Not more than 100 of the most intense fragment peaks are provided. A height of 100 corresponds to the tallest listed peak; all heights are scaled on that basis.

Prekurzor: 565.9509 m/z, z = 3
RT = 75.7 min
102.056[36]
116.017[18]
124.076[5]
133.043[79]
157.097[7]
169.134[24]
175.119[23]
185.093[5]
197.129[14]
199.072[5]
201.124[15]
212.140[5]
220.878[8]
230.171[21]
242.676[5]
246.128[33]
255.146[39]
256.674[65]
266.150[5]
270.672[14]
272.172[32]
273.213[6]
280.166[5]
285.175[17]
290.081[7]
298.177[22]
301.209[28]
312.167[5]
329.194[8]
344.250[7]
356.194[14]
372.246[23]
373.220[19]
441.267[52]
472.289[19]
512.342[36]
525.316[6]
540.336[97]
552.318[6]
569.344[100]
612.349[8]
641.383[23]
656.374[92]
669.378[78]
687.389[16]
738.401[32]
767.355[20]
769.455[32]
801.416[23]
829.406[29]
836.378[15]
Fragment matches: 175.12 y1 +R, 272.17 y2 +P, 373.22 y3 +T, 472.29 y4 +V, 569.34 y5 +P, 285.18 y5^2+, 656.37 y6 +S, 769.46 y7 +I, 301.21 b1 +[TMT6plex]-A, 372.25 b2 +A, 767.36 b5 +S[Phospho]VE, 255.15 y2-NH3, 356.19 y3-NH3, 552.32 y5-NH3, 441.27 b3-H3PO4, 540.34 b4-H3PO4, 669.38 b5-H3PO4, 829.41 b6-H3PO4, 273.21 a1, 344.25 a2, 157.10 int. SP-CO, 169.13 int. PV-CO, 185.09 int. SP, 197.13 int. PV, 201.12 int. IS, 280.17 int. ISP-H2O, 290.08 int. EC[Carbamidomethyl], 298.18 int. ISP, 102.06 immonium E, 133.04 immonium C(cam), 230.17 tag ion
Peptide: [TMT6plex]-AAS[Phospho]VEC[Carbamidomethyl]ISPVTPR
Conf.: 99%
Lower-ranked matches: none found
Molecular formula: C66[13C]4H120N18[15N]O25PS
Explained intensity: 74%
Species: Mus musculus
Observed mass: 1694.831 Da
Order not fixed by the main ion series: S3-E5

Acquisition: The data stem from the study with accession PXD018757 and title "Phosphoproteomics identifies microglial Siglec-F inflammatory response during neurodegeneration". Taxon: Mus musculus. Recorded for this sample: method: TMT labelled, phosphopeptide enrichment, LC-MS/MS. The peptides come from proteins digested with trypsin. Fragmentation was done with HCD.